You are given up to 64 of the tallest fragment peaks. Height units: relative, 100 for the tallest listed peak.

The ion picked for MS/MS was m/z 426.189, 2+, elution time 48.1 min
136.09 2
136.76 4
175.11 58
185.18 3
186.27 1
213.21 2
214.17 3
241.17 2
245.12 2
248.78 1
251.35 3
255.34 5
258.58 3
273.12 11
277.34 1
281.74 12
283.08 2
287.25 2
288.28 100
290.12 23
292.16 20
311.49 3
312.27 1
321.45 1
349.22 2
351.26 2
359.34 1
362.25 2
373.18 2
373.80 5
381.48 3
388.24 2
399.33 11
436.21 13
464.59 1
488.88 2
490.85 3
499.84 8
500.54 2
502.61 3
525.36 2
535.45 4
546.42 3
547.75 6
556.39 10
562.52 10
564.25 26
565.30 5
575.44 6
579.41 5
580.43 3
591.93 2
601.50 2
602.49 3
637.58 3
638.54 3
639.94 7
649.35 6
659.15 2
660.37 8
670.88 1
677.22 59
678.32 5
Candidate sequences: {"SSGGDC[Carbamidomethyl]IR": "30%", "other": "70%"}
Ions assigned:
288.28	y2
564.25	b6
273.12	y4-H2O^2
214.17	b3-H2O
175.11	y1 or b2
677.22	y6 or b7
565.30	b6+i

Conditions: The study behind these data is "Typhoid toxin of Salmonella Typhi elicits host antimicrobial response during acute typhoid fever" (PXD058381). Sample: Homo sapiens. Plasma proteomics of human participants challenged with wild-type toxigenic or toxin-negative Salmonella Typhi, compared with uninfected baseline samples. The study asks which host proteins are released in response to typhoid toxin during bacteraemia. The sample: material: blood plasma, immunodepleted of 14 abundant proteins. The digest was prepared with trypsin. Instrument and fragmentation method: LTQ Orbitrap Elite, CID. Fragment tolerance: 0.5 m/z.